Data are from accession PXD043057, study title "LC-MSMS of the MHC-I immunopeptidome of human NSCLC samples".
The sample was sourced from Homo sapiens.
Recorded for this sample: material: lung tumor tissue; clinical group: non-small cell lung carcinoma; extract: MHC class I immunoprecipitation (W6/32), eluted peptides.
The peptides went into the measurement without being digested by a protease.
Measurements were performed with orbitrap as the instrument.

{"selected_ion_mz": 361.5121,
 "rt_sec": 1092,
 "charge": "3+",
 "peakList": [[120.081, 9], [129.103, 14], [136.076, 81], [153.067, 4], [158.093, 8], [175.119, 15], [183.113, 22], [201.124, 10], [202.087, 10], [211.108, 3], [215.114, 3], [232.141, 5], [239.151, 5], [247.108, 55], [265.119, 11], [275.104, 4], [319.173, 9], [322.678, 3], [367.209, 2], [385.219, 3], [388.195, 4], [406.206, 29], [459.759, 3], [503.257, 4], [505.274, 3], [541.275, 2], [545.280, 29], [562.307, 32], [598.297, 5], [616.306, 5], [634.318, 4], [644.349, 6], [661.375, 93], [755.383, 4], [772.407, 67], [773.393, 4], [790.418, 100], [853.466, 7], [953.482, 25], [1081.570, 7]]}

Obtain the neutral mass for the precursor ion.
1081.514 Da, which is the difference m/z − 1.00728 multiplied by 3.

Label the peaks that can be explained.
175.119 (y1), 232.141 (y2), 319.173 (y3), 406.206 (y4), 562.307 (y5), 661.375 (y6), 790.418 (y7), 953.482 (y8), 158.093 (y1-NH3), 215.114 (y2-NH3), 388.195 (y4-H2O), 545.280 (y5-NH3), 644.349 (y6-NH3), 322.678 (y6-NH3++), 772.407 (y7-H2O), 773.393 (y7-NH3), 275.104 (b2-H2O), 265.119 (a2), 367.209 (int. EVR-H2O), 385.219 (int. EVR), 136.076 (immonium Y)

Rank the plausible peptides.
1. EYEVRSSGR [99%]

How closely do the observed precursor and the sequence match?
The error is -0.7 ppm, given a calculated m/z of 361.5124.

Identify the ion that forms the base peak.
What appears at m/z 790.418 is y7, namely the last 7 residues (EVRSSGR), charge 1+.

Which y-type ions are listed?
y1, y2, y3, y4, y5, y6, y7 and y8.